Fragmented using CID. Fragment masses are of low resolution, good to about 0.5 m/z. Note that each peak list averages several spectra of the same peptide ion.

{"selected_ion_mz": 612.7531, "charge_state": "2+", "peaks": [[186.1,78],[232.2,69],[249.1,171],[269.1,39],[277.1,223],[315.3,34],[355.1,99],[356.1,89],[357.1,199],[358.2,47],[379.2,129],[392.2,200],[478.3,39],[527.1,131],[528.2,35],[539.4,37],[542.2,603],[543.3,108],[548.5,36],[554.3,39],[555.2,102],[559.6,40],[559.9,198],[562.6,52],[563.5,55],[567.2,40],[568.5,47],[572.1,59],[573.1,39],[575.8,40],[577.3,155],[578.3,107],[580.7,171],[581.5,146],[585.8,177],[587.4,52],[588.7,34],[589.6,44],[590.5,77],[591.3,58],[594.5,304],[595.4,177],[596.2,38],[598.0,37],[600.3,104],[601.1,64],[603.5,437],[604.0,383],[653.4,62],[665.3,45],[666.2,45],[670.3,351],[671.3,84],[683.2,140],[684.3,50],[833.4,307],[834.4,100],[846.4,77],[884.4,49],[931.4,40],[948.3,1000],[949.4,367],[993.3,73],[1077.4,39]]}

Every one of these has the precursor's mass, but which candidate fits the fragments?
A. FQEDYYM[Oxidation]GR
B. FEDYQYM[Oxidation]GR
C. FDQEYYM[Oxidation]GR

B fits best. Number of matched b and y ions: 9 for A, 14 for B and 9 for C.

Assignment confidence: 99%
Fragment assignments:
948.3	y7
542.2	y4
603.5	p-H2O(2+)
949.4	y7 13C
670.3	y5
833.4	y6
277.1	b2
392.2	b3
249.1	a2
683.2	b5
379.2	y3
543.3	y4 13C
555.2	b4
834.4	y6 13C
671.3	y5 13C
846.4	b6
993.3	b7
232.2	y2
684.3	b5 13C
666.2	b5-NH3
665.3	b5-H2O
931.4	y7-NH3
1077.4	y8
539.4	y8(2+)